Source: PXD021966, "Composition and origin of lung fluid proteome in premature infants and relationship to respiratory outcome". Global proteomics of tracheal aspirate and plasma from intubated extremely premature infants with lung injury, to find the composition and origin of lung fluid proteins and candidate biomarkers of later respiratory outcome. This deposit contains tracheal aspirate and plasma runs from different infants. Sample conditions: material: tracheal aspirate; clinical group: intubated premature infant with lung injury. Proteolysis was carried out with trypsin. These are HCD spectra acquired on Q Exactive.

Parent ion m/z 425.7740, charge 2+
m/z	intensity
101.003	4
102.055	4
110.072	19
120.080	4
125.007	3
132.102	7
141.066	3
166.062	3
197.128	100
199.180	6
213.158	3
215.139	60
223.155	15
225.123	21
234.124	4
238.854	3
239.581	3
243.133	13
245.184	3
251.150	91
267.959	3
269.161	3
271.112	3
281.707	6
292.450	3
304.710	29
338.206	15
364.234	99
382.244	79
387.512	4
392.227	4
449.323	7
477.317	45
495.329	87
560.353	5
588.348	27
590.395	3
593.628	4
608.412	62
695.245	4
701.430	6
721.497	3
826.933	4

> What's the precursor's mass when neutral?
849.533 Da [(m/z − 1.00728) × 2].

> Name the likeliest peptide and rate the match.
ELLLHLI [99%]

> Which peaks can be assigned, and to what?
102.055: a1 | 110.072: imm H | 132.102: y1 | 215.139: a2 | 223.155: internal LH-CO | 225.123: b2-H2O | 243.133: b2 | 245.184: y2 | 251.150: internal LH | 304.710: y5^2 | 338.206: b3-H2O | 364.234: y3-H2O | 382.244: y3 | 477.317: y4-H2O | 495.329: y4 | 588.348: b5-H2O | 608.412: y5 | 701.430: b6-H2O | 721.497: y6